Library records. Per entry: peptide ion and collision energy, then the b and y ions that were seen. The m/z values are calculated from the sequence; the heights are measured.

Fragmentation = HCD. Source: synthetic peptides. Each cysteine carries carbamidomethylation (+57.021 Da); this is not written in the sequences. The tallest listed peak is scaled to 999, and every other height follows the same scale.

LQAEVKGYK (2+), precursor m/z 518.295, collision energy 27
> 147.113 40 y(1)
> 242.150 380 b(2)
> 313.187 60 b(3)
> 367.198 60 y(3)
> 397.724 20 y(7)^2
> 442.230 20 b(4)
> 461.753 190 y(8)^2
> 495.293 40 y(4)
> 541.298 10 b(5)
> 594.361 70 y(5)
> 723.404 120 y(6)
> 794.441 999 y(7)
> 889.478 30 b(8)
> 922.499 90 y(8)

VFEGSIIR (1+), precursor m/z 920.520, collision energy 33
> 175.119 719 y(1)
> 247.144 150 b(2)
> 288.203 120 y(2)
> 376.187 40 b(3)
> 401.287 60 y(3)
> 433.208 70 b(4)
> 520.240 130 b(5)
> 545.341 999 y(5)
> 633.324 90 b(6)
> 746.408 60 b(7)

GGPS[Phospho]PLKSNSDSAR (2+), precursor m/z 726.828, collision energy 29
> 175.119 170 y(1)
> 246.156 40 y(2)
> 333.188 679 y(3)
> 379.101 100 b(4)
> 535.247 60 y(5)
> 537.781 589 y(10)^2
> 589.238 80 b(6)
> 669.806 440 y(12)^2
> 698.317 190 y(13)^2
> 717.333 250 b(7)
> 736.322 999 y(7)
> 864.417 430 y(8)
> 977.501 150 y(9)
> 1074.554 569 y(10)
> 1120.467 170 b(11)

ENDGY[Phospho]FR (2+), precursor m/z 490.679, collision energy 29
> 175.119 260 y(1)
> 244.093 40 b(2)
> 311.623 20 y(4)^2
> 322.187 999 y(2)
> 369.136 50 y(5)^2
> 426.158 10 y(6)^2
> 565.217 310 y(3)
> 622.238 619 y(4)
> 737.265 589 y(5)
> 851.308 70 y(6)

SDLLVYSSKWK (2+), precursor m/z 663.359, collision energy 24
> 316.150 642 b(3)
> 333.192 71 y(2)
> 429.234 500 b(4)
> 505.787 143 y(8)^2
> 528.303 285 b(5)
> 562.329 357 y(9)^2
> 635.351 285 y(5)
> 798.414 999 y(6)
> 897.483 785 y(7)
> 1010.567 285 y(8)